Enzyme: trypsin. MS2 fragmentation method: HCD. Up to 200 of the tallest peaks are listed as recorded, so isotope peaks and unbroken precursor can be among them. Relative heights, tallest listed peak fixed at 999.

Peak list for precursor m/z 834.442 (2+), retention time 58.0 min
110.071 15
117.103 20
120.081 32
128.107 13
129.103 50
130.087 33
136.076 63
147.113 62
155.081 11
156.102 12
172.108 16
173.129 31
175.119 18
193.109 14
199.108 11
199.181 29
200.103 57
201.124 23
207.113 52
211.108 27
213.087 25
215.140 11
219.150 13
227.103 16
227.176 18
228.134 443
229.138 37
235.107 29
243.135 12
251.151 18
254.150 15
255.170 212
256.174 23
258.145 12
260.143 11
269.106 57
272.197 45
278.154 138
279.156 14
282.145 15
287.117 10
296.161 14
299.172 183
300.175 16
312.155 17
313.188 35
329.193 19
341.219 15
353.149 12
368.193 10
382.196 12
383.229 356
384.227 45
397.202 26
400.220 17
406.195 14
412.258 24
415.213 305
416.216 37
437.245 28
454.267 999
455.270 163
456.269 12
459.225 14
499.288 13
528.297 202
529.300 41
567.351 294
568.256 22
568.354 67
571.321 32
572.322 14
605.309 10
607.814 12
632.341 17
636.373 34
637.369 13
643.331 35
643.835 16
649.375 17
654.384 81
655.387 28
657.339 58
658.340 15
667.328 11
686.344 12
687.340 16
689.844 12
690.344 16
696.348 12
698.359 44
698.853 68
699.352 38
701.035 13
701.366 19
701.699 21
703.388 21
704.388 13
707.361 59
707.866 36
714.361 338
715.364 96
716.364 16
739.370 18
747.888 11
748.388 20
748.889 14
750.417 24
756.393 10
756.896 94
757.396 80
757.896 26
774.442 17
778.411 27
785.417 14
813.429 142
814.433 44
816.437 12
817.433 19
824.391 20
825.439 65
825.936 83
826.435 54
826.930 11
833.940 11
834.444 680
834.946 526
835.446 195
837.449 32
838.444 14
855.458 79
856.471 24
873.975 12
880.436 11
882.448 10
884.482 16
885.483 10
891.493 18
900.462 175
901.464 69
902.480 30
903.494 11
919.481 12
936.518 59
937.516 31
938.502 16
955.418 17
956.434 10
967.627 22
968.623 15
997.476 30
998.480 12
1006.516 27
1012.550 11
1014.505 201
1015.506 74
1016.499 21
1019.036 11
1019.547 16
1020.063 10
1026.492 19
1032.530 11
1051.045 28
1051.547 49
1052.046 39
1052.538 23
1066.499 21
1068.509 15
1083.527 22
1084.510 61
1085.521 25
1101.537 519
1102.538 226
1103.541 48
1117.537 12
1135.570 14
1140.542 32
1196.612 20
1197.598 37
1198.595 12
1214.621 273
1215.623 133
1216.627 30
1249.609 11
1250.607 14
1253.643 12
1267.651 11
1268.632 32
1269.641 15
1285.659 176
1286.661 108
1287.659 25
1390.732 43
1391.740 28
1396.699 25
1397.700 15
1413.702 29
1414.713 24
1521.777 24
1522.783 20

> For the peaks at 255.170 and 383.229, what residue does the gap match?
The residue mass of glutamine (Q) is 128.059, which matches the gap of 128.059.

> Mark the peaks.
y1 +K at 147.113, y2 +M at 278.154, y3 +H at 415.213, y4 +I at 528.297, y5 +E at 657.339, y6 +G at 714.361, y7 +V at 813.429, y8 +S at 900.462, y9 +N at 1014.505, y10 +S at 1101.537, y11 +L at 1214.621, y11^2 at 607.814, y12 +A at 1285.659, y12^2 at 643.331, y13^2 +Q at 707.361, y14^2 +V at 756.896, b1 +(+42.01)-I at 156.102, b2 +V at 255.170, b3 +Q at 383.229, b4 +A at 454.267, b5 +L at 567.351, b6 +S at 654.384, b8 +NS at 855.458, b13 at 1390.732, b14 +M at 1521.777, y1-18 at 129.103, y1-17 at 130.087, y2-18 at 260.143, y3-18 at 397.202, y6-18 at 696.348, y8-18 at 882.448, y9-17 at 997.476, y10-18 at 1083.527, y10-17 at 1084.510, y11-18 at 1196.612, y11-17 at 1197.598, y12-18 at 1267.651, y12-17 at 1268.632, y13-17 at 1396.699, y13-18^2 at 698.359, y13-17^2 at 698.853, y14-18^2 at 747.888, y14-17^2 at 748.388, b6-18 at 636.373, b7-18 at 750.417, b8-18 at 837.449, b9-18 at 936.518, a1 at 128.107, a2 at 227.176, prec-18^2 at 825.439, prec-17^2 at 825.936, prec^2 at 834.444, int. QA-28 at 172.108, int. LS-28 at 173.129, int. QA at 200.103, int. LS at 201.124, int. EI-28 at 215.140, int. VQ at 228.134, int. EI at 243.135, int. IH at 251.151, int. HM at 269.106, int. VQA at 299.172, int. QAL at 313.188, int. QALS at 400.220, int. VQAL at 412.258, immonium H at 110.071, int. VQ iso1 at 229.138, b2 iso1 at 256.174, y2 iso1 at 279.156, int. VQA iso1 at 300.175, y3 iso1 at 416.216, b4 iso1 at 455.270, b4 iso2 at 456.269, y4 iso1 at 529.300, b5 iso1 at 568.354, y12^2 iso1 at 643.835, b6 iso1 at 655.387, y5 iso1 at 658.340, y13-17^2 iso1 at 699.352, y13^2 iso1 at 707.866, y6 iso1 at 715.364, y6 iso2 at 716.364, y14-17^2 iso1 at 748.889, y14^2 iso1 at 757.396, y14^2 iso2 at 757.896, y7 iso1 at 814.433, prec-17^2 iso1 at 826.435, prec-17^2 iso2 at 826.930, prec^2 iso1 at 834.946, prec^2 iso2 at 835.446, y8 iso1 at 901.464, b9-18 iso1 at 937.516, y9-17 iso1 at 998.480, y9 iso1 at 1015.506, y10-17 iso1 at 1085.521, y10 iso1 at 1102.538, y10 iso2 at 1103.541, y11-17 iso1 at 1198.595, y11 iso1 at 1215.623, y11 iso2 at 1216.627, y12-17 iso1 at 1269.641, y12 iso1 at 1286.661, y12 iso2 at 1287.659, b13 iso1 at 1391.740, y13-17 iso1 at 1397.700, b14 iso1 at 1522.783

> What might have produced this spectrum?
(+42.01)-IVQALSNSVGEIHMK
Confidence in the match: 0.99

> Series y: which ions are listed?
y1, y2, y3, y4, y5, y6, y7, y8, y9, y10, y11, y12, y13 and y14.

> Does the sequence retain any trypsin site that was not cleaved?
Zero.